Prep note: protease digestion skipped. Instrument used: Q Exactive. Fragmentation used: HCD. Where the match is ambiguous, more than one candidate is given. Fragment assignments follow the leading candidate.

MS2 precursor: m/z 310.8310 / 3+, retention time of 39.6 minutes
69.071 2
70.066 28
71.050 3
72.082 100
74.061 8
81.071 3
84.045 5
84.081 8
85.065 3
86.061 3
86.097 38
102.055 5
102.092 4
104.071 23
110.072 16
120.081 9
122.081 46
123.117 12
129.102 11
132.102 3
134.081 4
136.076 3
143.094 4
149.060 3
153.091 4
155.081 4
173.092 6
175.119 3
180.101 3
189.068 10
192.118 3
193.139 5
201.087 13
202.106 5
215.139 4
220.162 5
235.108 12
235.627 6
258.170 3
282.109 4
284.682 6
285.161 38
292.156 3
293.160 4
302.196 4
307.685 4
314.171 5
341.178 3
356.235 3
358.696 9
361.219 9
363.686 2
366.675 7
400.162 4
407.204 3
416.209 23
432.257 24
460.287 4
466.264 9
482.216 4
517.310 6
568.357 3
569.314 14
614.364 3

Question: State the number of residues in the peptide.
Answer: It has 8 residues.

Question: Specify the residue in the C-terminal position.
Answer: The residue is valine (V).

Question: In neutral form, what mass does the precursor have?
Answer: Taking the proton mass 1.00728 off the m/z and then multiplying by 3 gives 929.471 Da.

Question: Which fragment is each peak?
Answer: 72.082 Imm-V | 285.161 y5^2 | 432.257 y4 | 416.209 y7^2 | 110.072 Imm-H | 569.314 y5 | 120.081 Imm-F | 358.696 y6^2 | 74.061 Imm-T | 400.162 int DFH | 407.204 b7^2

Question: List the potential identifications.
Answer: VDFHGRTV
Confidence: 0.99

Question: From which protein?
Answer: Collagen alpha-1(XIX) chain (COL19A1, Q14993), residues 203 to 210.

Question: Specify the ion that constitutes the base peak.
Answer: The signal at m/z 72.082 is annotated Imm-V: the immonium ion of valine.

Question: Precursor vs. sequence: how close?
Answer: Calculated m/z: 310.8312; error: -0.8 ppm.

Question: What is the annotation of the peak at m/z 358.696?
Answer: The identity of the m/z 358.696 peak is y6^2: the last 6 residues (FHGRTV), charge 2+.